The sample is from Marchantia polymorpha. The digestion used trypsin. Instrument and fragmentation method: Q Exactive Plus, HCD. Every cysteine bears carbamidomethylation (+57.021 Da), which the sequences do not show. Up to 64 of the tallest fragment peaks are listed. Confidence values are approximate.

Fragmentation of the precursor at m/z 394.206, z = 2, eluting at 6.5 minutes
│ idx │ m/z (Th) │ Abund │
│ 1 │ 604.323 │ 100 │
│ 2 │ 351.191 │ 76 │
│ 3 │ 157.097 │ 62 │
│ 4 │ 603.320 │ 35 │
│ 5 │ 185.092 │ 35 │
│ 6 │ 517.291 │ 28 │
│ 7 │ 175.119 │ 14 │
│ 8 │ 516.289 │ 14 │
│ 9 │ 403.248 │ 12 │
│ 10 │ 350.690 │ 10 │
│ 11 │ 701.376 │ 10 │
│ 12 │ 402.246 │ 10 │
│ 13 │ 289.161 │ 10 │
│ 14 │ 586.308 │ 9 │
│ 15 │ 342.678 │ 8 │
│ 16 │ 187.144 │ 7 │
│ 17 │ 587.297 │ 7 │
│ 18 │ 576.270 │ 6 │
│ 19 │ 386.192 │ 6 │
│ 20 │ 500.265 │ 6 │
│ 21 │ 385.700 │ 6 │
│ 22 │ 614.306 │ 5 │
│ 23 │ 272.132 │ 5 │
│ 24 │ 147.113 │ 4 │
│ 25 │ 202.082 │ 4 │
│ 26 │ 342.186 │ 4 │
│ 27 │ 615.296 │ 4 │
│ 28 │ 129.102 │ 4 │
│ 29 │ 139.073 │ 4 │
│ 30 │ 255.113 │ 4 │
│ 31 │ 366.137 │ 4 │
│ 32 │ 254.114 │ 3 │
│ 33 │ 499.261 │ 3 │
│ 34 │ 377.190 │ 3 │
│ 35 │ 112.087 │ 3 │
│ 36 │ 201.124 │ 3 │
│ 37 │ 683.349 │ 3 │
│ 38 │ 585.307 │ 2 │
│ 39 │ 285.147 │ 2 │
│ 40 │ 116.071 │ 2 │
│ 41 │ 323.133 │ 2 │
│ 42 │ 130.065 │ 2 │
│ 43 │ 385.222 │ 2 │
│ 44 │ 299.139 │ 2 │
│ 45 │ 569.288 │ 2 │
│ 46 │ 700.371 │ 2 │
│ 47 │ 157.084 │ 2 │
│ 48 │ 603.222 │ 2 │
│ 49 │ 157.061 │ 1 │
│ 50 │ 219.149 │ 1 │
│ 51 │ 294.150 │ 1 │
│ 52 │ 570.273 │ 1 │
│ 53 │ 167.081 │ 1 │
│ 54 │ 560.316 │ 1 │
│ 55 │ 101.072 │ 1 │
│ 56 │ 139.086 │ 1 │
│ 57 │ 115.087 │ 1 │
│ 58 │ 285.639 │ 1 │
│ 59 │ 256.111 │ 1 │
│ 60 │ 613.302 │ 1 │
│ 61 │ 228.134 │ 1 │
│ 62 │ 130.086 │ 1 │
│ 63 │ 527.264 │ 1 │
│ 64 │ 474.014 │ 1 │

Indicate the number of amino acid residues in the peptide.
Length: 7 residues.

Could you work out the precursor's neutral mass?
786.397 Da [(m/z − 1.00728) × 2].

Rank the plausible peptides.
SPSNLNR (near certain)

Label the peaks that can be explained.
112.087 (immonium R-NH3); 157.097 (a2); 167.081 (b2-H2O); 175.119 (y1); 185.092 (b2); 254.114 (b3-H2O); 272.132 (y2-NH3); 289.161 (y2); 350.690 (y6^2); 385.222 (y3-NH3); 402.246 (y3); 516.289 (y4); 585.307 (y5-H2O); 603.320 (y5); 683.349 (y6-NH3); 700.371 (y6)

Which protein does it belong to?
STI1 domain-containing protein (AXG93_2953s1090, A0A176WLB3), residues 310 to 316.